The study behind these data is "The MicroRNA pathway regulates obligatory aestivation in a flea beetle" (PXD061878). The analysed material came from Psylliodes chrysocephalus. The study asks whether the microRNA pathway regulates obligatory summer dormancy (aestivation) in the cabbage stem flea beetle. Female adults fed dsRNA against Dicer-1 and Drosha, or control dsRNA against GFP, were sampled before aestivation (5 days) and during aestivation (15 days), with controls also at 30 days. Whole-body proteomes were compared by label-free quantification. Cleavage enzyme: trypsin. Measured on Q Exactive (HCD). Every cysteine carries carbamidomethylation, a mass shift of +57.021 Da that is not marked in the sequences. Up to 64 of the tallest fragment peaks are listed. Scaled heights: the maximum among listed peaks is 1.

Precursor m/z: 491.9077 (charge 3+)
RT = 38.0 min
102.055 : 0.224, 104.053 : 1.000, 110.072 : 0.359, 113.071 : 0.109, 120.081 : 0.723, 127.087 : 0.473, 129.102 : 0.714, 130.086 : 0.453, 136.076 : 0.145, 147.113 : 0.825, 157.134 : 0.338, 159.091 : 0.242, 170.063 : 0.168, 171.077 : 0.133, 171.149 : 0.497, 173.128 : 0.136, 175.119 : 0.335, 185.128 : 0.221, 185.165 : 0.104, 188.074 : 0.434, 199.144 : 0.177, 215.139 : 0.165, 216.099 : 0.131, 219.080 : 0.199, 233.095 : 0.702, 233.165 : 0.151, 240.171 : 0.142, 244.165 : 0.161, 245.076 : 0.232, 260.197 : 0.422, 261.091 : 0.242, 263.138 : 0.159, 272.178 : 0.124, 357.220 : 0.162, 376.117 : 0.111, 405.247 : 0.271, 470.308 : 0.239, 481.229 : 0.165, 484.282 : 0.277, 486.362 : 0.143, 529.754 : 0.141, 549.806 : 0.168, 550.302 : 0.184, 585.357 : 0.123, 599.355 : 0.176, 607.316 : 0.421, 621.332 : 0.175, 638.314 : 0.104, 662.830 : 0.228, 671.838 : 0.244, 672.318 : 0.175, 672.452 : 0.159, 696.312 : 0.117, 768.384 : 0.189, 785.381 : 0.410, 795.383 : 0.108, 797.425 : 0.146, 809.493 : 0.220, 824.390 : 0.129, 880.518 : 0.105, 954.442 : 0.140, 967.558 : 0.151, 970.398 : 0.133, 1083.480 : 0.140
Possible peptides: {"MEDMSAHADLLLK": "99%"}
Precursor error: +0.6 ppm
Cleavages seen: 9 of 12
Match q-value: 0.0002
Protein: Obscurin (PSYICH_LOCUS8494, A0A9P0GFX6)
Location: 1349-1361
Organism: Psylliodes chrysocephalus
Identified fragments: imm(E) (102.055), imm(M) (104.053), imm(H) (110.072), y1-H2O (129.102), y1-NH3 (130.086), y1 (147.113), a2 (233.095), y2 (260.197), b2 (261.091), b3 (376.117), y7²⁺ (405.247), y9²⁺ (484.282), y4 (486.362), y10²⁺ (549.806), y11²⁺ (607.316), y12-H2O²⁺ (662.830), y12²⁺ (671.838), y7 (809.493), y8 (880.518), y9 (967.558)